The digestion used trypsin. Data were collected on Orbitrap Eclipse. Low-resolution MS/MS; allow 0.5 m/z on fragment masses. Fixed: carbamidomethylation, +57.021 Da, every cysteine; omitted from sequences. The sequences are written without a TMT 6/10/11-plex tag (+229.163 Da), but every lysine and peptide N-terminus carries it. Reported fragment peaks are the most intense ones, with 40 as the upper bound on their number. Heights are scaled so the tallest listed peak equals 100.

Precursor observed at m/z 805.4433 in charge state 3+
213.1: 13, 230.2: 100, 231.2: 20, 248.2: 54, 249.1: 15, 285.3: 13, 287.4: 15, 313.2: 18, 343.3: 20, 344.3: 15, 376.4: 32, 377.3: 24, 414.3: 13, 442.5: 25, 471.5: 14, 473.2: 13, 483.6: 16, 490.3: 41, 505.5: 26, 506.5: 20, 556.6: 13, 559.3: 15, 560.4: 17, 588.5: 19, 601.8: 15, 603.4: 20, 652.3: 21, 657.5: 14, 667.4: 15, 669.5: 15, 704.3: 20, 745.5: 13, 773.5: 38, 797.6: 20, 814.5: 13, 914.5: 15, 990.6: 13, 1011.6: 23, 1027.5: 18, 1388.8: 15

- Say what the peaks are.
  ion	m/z
y1+	376.4
y2-NH3+	473.2
y2+	490.3
b2+	505.5
y3+	603.4
b3+	652.3
y4+	704.3
y6+	914.5
y7+	1011.6

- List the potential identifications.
  M[+15.9949]QFPQVDPSQPPLTINK (confident)

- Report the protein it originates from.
  Type II inositol 1,4,5-trisphosphate 5-phosphatase (Inpp5b, Q8K337), residues 502 to 518.

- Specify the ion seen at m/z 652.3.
  The peak at m/z 652.3 comes from b3+, that is, the first 3 residues (MQF), charge 1+.

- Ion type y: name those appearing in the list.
  y1, y2, y3, y4, y6 and y7.